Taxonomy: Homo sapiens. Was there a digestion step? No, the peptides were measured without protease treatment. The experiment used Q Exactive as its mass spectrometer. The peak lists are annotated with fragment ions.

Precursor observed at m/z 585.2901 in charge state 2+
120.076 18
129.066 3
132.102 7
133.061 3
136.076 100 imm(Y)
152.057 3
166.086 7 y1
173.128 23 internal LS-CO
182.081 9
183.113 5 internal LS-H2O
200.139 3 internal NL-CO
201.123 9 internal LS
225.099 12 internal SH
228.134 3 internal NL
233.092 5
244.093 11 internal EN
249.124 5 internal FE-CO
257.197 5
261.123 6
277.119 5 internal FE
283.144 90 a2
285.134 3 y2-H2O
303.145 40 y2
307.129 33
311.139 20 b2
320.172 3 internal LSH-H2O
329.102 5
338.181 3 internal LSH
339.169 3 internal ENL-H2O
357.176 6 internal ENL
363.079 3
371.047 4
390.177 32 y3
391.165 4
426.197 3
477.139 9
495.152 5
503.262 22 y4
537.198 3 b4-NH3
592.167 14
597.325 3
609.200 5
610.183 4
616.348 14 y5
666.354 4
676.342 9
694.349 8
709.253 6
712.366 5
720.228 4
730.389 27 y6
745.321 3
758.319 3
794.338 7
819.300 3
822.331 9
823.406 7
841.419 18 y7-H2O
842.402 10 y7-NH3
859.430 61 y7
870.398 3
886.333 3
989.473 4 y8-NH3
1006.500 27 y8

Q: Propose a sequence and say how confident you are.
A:
1) YFENLLSHF | 0.99

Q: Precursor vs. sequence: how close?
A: The m/z calculates to 585.2849, so the error is +8.8 ppm.

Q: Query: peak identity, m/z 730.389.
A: At m/z 730.389: y6, corresponding to the last 6 residues (NLLSHF), charge 1+.